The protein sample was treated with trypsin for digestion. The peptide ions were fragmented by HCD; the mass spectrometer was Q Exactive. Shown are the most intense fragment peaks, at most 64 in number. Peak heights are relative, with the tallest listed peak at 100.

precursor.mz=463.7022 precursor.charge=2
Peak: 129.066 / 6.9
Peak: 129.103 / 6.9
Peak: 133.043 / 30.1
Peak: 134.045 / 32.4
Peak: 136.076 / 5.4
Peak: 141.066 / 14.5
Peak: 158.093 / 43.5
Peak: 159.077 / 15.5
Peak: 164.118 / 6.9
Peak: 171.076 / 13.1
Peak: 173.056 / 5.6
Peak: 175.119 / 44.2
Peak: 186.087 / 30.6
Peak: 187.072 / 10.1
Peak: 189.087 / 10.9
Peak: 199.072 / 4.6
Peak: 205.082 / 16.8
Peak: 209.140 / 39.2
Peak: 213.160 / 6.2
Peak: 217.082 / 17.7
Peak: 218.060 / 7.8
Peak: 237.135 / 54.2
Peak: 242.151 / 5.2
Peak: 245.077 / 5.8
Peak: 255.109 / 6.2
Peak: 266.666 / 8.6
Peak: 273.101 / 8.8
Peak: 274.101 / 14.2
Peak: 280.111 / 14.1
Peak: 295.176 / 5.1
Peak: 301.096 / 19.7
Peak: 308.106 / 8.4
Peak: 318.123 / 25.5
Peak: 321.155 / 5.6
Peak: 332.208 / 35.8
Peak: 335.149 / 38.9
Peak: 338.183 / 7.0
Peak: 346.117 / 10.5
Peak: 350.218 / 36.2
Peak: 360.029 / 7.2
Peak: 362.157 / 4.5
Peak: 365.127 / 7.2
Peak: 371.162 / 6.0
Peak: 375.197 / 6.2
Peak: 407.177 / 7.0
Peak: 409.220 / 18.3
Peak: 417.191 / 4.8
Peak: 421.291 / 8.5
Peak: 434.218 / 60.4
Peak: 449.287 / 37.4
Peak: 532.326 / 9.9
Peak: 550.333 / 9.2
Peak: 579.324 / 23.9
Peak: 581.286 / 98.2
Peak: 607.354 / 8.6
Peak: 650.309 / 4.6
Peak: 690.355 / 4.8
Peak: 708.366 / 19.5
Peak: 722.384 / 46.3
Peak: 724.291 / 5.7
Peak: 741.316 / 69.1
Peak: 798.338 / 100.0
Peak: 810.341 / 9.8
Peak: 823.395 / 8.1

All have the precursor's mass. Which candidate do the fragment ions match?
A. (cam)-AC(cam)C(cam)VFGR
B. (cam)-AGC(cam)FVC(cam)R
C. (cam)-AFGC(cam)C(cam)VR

Answer: B
In terms of matched b and y ions, the counts are 3 for A, 10 for B and 4 for C.

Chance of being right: 90%
Identified fragments:
798.338 → y6
581.286 → y4
741.316 → y5
434.218 → y3
175.119 → y1
158.093 → a2
335.149 → y2
186.087 → b2
133.043 → imm C(cam)
318.123 → a3
280.111 → internal C(cam)F-CO
346.117 → b3
308.106 → internal C(cam)F
218.060 → internal GC(cam)
365.127 → internal GC(cam)F
407.177 → internal C(cam)FV
129.066 → b1
371.162 → y5++
724.291 → y5-NH3
417.191 → y3-NH3